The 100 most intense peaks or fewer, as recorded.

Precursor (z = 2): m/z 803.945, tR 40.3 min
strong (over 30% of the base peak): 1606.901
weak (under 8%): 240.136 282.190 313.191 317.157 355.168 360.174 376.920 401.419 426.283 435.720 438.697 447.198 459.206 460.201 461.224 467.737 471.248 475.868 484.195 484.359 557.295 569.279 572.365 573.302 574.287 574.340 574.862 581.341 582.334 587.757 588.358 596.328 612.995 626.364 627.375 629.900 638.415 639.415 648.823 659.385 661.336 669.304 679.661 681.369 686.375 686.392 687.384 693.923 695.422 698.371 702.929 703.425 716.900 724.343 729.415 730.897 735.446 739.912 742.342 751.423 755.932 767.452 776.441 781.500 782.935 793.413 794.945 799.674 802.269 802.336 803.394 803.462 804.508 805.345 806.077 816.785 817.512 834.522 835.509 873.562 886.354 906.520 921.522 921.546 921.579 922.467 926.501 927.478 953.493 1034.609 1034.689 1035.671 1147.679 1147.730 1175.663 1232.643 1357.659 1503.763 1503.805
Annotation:
b4	460.201
b5	573.302
y10++	574.340
y5	588.358
b12++	681.369
b6	686.375
b6 M+1	687.384
y12-H2O++	693.923
y12++	702.929
y12++ M+1	703.425
b13++	730.897
y13-H2O++	751.423
parent-H2O++	794.945
y8	921.522
y9	1034.609
y10	1147.679
b10	1175.663
Peptide: SDEKLLSVFREGVK - fairly high, 90%
Molecular formula: C71H119N19O23 | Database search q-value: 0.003 | Residues the ladder does not order: S1-D2, E3-K4, S7-F9, E11-G12

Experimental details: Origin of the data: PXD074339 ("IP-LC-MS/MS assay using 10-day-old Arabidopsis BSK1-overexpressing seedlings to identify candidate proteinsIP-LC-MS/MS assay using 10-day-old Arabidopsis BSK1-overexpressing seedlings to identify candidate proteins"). In terms of species, the sample is from Arabidopsis thaliana. enzyme=trypsin. The instrument was timsTOF Pro, and the fragmentation method was CID.